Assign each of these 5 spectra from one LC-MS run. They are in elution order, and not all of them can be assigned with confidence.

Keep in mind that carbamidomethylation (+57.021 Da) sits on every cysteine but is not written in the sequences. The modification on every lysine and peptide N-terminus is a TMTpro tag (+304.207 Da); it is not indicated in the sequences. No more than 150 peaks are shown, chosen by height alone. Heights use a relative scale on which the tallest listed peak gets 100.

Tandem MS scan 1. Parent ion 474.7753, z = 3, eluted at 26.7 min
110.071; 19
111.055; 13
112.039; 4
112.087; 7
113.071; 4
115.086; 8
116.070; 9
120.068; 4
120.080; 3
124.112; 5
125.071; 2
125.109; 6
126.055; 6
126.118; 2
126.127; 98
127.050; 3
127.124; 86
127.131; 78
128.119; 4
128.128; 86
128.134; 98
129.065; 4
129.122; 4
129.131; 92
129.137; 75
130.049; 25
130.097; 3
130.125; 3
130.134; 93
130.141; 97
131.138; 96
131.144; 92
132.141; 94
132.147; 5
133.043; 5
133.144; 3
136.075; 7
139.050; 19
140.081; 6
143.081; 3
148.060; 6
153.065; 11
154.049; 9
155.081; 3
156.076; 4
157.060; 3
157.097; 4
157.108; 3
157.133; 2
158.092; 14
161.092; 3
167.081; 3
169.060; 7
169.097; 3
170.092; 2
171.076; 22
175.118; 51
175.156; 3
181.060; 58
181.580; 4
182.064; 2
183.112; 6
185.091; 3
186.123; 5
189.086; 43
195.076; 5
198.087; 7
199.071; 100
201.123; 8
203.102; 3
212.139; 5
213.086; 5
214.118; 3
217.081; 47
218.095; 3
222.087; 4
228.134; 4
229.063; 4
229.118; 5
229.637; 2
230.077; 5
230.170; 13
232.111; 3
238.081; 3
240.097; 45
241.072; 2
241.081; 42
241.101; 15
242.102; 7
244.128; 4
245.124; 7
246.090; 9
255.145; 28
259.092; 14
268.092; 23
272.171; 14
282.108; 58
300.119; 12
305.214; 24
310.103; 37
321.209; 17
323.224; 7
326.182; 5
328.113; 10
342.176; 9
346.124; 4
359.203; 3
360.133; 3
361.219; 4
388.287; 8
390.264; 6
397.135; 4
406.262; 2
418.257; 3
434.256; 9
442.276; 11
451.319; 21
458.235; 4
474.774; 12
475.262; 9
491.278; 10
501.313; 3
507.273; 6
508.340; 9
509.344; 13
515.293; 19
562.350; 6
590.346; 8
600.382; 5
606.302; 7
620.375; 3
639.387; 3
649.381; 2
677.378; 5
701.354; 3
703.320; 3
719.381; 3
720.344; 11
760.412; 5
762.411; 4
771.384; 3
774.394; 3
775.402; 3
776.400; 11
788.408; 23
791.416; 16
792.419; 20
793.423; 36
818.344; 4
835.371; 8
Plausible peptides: no confident match
Neutral mass: 1421.304 Da

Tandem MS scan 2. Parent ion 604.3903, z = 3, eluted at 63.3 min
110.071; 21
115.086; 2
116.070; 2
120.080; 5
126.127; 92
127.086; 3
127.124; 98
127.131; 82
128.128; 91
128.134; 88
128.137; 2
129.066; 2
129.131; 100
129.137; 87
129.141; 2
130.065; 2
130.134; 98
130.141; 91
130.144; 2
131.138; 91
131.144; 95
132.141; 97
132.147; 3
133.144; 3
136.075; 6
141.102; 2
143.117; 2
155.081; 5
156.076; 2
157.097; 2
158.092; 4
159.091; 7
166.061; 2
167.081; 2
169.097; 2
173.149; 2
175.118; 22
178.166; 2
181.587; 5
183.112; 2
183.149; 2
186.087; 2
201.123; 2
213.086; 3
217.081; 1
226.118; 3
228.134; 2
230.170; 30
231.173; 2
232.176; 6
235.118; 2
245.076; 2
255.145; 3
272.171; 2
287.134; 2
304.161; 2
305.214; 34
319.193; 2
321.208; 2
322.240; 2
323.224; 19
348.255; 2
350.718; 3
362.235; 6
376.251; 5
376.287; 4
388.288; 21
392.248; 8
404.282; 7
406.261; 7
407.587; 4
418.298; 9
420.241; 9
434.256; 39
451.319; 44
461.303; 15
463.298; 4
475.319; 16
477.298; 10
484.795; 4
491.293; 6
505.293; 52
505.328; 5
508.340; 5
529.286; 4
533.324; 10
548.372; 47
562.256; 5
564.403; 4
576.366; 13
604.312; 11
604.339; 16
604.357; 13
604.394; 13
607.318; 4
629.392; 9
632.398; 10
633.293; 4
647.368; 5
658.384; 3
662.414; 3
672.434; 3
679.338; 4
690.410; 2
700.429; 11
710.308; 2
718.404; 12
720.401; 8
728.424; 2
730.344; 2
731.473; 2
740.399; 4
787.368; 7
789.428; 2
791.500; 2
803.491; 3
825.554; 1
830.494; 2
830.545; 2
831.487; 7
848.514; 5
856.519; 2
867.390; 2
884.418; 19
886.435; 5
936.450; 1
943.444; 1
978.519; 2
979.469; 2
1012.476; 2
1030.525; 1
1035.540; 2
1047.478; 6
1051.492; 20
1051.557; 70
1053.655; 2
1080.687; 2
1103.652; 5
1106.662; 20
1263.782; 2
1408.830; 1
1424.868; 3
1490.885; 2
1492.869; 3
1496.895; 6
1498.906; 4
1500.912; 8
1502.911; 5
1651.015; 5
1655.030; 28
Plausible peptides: {"EVANLKPK": "medium"}
Neutral mass: 1810.149 Da
Ion assignments:
reporter	126.127
reporter	127.124
reporter	127.131
reporter	128.128
reporter	128.134
reporter	128.137
reporter	129.131
reporter	129.137
reporter	129.141
reporter	130.134
reporter	130.141
reporter	130.144
reporter	131.138
reporter	131.144
reporter	132.141
reporter	132.147
reporter	133.144
tag ion	305.214
a1	406.261
b1	434.256
y1	451.319
a2	505.328
b2	533.324
y2	548.372
a3	576.366
b6++	632.398
a4	690.410
b4	718.404
internal-ANLK	731.473
a5	803.491
b5	831.487
b6	1263.782
Another precursor seems to contribute: GIPGAVGAPGPAGASGDR (3+), giving y1 175.118, b2 475.319, y6 562.256, b4 629.392, y7 633.293, b5 700.429, y8 730.344, y9 787.368, b7 856.519, y10 884.418, y12 1012.476

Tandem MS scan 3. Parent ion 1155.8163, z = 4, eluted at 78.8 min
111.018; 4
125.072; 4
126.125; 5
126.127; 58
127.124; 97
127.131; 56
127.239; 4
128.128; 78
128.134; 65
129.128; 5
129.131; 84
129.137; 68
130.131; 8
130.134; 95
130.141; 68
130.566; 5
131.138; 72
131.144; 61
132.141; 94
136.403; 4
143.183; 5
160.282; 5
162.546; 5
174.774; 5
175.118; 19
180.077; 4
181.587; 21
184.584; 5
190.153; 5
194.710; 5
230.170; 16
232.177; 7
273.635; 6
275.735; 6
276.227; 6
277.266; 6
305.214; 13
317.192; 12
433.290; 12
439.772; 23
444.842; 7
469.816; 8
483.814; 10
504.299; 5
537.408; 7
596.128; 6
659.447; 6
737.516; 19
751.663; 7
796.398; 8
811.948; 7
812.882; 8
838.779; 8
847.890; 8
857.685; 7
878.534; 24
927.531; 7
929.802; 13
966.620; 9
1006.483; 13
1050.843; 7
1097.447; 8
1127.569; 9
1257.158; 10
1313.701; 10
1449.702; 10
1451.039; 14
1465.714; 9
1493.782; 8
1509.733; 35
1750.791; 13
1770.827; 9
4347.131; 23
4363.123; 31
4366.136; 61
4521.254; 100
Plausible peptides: not identified
Neutral mass: 4619.236 Da

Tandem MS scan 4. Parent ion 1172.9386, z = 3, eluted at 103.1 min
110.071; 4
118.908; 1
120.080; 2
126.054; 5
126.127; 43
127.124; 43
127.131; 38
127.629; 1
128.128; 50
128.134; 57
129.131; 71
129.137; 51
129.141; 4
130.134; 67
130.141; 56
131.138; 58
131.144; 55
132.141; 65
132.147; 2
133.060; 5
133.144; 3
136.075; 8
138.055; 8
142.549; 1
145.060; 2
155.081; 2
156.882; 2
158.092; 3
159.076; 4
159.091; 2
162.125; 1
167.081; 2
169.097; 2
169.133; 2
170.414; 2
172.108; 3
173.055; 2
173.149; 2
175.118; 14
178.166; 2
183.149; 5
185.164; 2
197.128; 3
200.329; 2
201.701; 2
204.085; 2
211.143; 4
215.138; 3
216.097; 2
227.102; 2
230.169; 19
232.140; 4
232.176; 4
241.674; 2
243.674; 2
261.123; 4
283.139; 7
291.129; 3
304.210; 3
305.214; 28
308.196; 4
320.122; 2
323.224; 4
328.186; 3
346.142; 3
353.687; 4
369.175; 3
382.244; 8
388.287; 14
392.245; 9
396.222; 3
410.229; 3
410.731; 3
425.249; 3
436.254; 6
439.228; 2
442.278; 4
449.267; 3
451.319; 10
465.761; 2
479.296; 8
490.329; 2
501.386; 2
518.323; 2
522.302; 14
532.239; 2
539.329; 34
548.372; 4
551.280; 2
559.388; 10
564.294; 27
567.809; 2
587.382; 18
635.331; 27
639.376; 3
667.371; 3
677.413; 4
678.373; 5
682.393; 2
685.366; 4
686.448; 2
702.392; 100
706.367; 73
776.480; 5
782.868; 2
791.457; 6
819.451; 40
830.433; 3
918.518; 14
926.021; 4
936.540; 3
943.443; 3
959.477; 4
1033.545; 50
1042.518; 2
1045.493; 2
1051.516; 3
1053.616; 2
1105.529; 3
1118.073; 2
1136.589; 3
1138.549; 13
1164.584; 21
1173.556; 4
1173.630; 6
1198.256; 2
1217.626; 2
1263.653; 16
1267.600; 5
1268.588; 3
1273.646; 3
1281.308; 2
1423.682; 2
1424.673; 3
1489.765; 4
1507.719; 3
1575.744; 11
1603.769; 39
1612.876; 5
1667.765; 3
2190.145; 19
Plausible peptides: not identified
Neutral mass: 3515.794 Da

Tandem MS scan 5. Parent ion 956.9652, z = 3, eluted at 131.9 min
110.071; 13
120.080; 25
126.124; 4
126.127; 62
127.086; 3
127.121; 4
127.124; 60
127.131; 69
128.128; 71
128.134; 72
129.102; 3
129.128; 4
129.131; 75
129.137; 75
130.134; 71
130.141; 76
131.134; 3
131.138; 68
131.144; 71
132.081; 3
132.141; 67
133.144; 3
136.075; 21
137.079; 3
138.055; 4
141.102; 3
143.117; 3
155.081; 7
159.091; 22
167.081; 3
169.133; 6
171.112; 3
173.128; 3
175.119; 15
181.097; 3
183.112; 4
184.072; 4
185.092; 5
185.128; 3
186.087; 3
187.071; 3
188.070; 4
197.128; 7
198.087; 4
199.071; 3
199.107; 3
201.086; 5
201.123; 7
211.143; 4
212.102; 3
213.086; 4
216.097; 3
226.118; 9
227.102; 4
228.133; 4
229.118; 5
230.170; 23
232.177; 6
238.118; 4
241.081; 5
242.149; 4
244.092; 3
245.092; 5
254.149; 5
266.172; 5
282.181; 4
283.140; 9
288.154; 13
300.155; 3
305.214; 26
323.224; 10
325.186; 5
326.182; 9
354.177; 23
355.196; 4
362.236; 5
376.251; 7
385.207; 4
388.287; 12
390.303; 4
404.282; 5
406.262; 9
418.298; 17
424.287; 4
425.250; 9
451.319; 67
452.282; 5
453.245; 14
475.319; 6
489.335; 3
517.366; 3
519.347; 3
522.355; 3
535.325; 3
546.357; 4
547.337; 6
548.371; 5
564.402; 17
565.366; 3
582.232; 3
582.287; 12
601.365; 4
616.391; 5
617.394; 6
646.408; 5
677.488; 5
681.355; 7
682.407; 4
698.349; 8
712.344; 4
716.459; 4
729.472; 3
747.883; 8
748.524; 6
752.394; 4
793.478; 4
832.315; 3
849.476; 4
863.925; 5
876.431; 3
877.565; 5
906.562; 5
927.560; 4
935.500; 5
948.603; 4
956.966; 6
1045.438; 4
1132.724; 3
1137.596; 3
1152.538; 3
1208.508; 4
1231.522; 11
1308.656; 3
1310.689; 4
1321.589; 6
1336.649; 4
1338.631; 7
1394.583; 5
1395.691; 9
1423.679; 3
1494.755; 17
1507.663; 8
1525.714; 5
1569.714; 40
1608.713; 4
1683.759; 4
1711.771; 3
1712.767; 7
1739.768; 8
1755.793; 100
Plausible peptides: unassigned
Neutral mass: 2867.874 Da

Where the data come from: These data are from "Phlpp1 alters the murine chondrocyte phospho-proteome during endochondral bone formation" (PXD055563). The material is from Mus musculus. The sample: material: chondrocytes; extract: total protein (unenriched); fraction: 03. Digestion enzyme: trypsin. Run on Orbitrap Fusion Lumos.